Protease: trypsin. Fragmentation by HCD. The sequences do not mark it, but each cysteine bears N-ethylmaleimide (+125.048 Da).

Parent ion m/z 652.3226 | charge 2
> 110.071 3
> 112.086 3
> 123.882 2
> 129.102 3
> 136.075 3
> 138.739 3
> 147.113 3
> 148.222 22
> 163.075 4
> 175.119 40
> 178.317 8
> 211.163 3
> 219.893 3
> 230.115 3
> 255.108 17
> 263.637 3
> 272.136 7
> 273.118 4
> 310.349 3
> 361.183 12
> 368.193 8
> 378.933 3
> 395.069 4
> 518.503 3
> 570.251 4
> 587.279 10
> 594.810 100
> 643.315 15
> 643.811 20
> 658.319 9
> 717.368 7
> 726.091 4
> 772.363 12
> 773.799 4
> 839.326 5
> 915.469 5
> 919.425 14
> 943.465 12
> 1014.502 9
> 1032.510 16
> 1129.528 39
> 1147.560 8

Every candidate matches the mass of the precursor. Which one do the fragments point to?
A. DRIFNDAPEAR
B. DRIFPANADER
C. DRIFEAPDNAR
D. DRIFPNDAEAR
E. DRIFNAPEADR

DRIFNAPEADR, listed as E. How many b and y ions match? 8 for A, 7 for B, 8 for C, 7 for D and 13 for E.

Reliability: near certain
Ion assignments: 175.119 = y1+; 361.183 = y3+; 587.279 = y5+; 658.319 = y6+; 772.363 = y7+; 919.425 = y8+; 1032.510 = y9+; 594.810 = y10++; 272.136 = b2+; 717.368 = b6+; 943.465 = b8+; 1014.502 = b9+; 1129.528 = b10+; 273.118 = y2-NH3+; 570.251 = y5-NH3+; 255.108 = b2-NH3+; 368.193 = b3-NH3+; 915.469 = a8+; 643.315 = prec-H2O++; 643.811 = prec-NH3++; 112.086 = Imm-R-NH3